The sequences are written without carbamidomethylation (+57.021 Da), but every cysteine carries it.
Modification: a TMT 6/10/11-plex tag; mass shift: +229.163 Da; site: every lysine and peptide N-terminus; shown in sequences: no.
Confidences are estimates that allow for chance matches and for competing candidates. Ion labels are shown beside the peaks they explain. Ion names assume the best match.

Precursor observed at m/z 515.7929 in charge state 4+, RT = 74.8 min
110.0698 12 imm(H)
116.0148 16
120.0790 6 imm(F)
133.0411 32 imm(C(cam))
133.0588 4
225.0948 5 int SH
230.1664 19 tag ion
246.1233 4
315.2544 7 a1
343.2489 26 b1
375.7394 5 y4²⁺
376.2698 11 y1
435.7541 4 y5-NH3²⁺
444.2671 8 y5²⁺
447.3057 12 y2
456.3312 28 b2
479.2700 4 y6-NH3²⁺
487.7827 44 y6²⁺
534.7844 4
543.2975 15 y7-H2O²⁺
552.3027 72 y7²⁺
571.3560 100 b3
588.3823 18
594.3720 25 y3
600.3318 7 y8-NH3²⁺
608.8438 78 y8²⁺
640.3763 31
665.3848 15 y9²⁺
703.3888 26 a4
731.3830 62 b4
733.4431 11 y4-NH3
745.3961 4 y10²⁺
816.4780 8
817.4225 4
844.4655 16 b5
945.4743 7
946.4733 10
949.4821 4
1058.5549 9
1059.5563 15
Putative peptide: LLDCLLESHRFAK
Estimated probability: 0.99
Alternatives: none
PTMs: only the fixed ones | Theoretical neutral mass: 2059.1654 Da | Bond coverage: 12 of 12 | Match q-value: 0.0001 | Protein: Brefeldin A-inhibited guanine nucleotide-exchange protein 1 (Arfgef1, G3X9K3) | Neutral mass: 2059.142 Da

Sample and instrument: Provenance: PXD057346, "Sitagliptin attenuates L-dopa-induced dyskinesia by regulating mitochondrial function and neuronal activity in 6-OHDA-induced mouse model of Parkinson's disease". The specimen is from Mus musculus. The sample: run type: fraction series; material: striatum; mixed conditions: vehicle + L-dopa and sitagliptin + L-dopa; fraction: fraction 01. Digestion was done with trypsin. Fragmentation by HCD; spectra measured on Orbitrap Exploris 240.